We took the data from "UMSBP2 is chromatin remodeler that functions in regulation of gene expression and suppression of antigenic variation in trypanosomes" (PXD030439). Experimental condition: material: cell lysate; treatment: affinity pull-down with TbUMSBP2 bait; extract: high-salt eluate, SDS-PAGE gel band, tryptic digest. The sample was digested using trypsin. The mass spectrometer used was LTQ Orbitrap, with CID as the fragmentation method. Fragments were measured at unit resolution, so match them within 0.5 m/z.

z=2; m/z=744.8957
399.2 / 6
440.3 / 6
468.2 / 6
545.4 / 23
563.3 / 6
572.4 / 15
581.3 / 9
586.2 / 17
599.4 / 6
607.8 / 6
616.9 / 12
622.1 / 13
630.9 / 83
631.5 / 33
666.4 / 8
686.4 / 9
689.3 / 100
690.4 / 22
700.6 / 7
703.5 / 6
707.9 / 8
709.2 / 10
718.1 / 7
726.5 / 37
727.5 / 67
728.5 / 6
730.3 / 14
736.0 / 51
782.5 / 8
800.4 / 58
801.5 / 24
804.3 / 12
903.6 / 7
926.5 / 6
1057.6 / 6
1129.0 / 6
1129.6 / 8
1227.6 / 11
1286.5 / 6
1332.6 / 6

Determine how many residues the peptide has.
It has 14 residues.

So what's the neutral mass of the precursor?
Mass (neutral) 1487.777 Da, computed as (m/z − 1.00728) × 2.

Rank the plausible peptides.
  VESNRVDGSLAVSR (99%)

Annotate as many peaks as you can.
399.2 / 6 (none)
440.3 / 6 (none)
468.2 / 6 (none)
545.4 / 23 (y5)
563.3 / 6 (none)
572.4 / 15 (none)
581.3 / 9 (none)
586.2 / 17 (b5)
599.4 / 6 (none)
607.8 / 6 (none)
616.9 / 12 (none)
622.1 / 13 (none)
630.9 / 83 (y12^2+)
631.5 / 33 (none)
666.4 / 8 (none)
686.4 / 9 (y13-H2O^2+)
689.3 / 100 (y7)
690.4 / 22 (y7 isotope)
700.6 / 7 (none)
703.5 / 6 (none)
707.9 / 8 (none)
709.2 / 10 (none)
718.1 / 7 (none)
726.5 / 37 (none)
727.5 / 67 (none)
728.5 / 6 (none)
730.3 / 14 (none)
736.0 / 51 (prec-H2O^2+)
782.5 / 8 (none)
800.4 / 58 (b7)
801.5 / 24 (b7 isotope)
804.3 / 12 (y8)
903.6 / 7 (y9)
926.5 / 6 (b9-H2O)
1057.6 / 6 (b10)
1129.0 / 6 (none)
1129.6 / 8 (none)
1227.6 / 11 (b12)
1286.5 / 6 (none)
1332.6 / 6 (none)

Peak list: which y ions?
y5, y7, y8, y9 and y12.

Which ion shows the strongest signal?
It is y7 at m/z 689.3: the last 7 residues (GSLAVSR), charge 1+.